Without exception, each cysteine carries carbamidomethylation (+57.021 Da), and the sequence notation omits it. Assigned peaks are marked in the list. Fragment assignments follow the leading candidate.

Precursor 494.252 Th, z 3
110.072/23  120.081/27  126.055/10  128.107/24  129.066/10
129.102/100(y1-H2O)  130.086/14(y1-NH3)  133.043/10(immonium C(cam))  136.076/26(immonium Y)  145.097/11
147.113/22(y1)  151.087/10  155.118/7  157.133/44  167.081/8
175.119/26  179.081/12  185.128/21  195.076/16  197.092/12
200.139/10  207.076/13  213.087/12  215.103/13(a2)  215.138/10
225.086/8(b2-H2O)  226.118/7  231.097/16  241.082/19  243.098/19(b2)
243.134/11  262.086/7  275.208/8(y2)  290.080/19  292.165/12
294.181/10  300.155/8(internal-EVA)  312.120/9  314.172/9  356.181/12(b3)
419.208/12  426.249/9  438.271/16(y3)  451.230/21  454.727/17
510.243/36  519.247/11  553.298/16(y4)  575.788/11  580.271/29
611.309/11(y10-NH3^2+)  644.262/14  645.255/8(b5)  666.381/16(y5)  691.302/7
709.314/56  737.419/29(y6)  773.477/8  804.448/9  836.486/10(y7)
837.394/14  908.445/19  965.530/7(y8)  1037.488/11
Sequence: (+42.01)-EAICEVALDYKK (fairly confident, 85%)
Calculated mass: 1479.7279 Da
Matched intensity: 33%
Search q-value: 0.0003
From protein: Spectrin beta chain, non-erythrocytic 1 (Sptbn1, Q62261)
Location: 2258-2269
Precursor neutral mass: 1479.734 Da
Order not fixed by the main ion series: E1-A2

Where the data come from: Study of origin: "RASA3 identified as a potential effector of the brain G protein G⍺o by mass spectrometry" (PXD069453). Material from Mus musculus was analysed. Proteins were cut into peptides with trypsin. Recorded with HCD fragmentation (instrument: Q Exactive Plus).